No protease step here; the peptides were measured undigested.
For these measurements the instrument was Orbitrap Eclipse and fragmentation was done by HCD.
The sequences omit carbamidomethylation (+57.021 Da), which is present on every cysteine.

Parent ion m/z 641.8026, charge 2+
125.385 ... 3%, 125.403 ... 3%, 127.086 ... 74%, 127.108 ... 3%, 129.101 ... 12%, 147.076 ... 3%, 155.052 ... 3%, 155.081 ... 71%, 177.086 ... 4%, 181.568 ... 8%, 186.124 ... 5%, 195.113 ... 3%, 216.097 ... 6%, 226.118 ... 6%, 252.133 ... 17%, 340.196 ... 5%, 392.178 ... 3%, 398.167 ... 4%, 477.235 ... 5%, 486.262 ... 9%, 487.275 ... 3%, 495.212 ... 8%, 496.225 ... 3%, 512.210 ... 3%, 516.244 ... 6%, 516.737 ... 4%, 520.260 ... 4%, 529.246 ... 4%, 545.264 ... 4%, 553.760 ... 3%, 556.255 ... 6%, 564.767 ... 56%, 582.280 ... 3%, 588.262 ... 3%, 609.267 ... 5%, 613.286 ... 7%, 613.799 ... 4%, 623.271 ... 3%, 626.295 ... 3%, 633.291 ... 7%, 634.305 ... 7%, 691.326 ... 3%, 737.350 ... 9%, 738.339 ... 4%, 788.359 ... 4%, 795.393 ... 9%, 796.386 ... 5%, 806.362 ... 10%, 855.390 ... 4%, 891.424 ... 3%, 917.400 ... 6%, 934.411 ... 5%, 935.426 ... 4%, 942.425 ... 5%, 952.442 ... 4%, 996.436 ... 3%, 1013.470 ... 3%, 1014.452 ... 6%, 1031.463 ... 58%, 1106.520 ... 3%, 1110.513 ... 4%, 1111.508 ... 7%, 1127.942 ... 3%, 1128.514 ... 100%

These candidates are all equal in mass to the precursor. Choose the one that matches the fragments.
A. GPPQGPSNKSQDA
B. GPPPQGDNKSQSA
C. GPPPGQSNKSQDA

Option B, GPPPQGDNKSQSA. Matched b and y ions per candidate: 7 for A, 15 for B and 8 for C.

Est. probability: 0.99
Assigned peaks: a(2) = 127.09; b(2) = 155.08; y(2) = 177.09; PP internal = 195.11; SQ internal = 216.10; PQ internal = 226.12; b(3) = 252.13; y(4) = 392.18; PQGD internal = 398.17; b(5) = 477.24; PQGDN internal = 512.21; y(10)²⁺ = 516.24; y(5) = 520.26; b(11)²⁺ = 553.76; y(11)-NH3²⁺ = 556.26; y(11)²⁺ = 564.77; b(12)-H2O²⁺ = 588.26; y(12)²⁺ = 613.29; p-NH3²⁺ = 633.29; y(6) = 634.31; y(8)-H2O = 788.36; y(8) = 806.36; b(9) = 891.42; y(9)-NH3 = 917.40; y(9) = 934.41; y(10)-H2O = 1013.47; y(10)-NH3 = 1014.45; y(10) = 1031.46; b(11) = 1106.52; y(11)-H2O = 1110.51; y(11)-NH3 = 1111.51; y(11) = 1128.51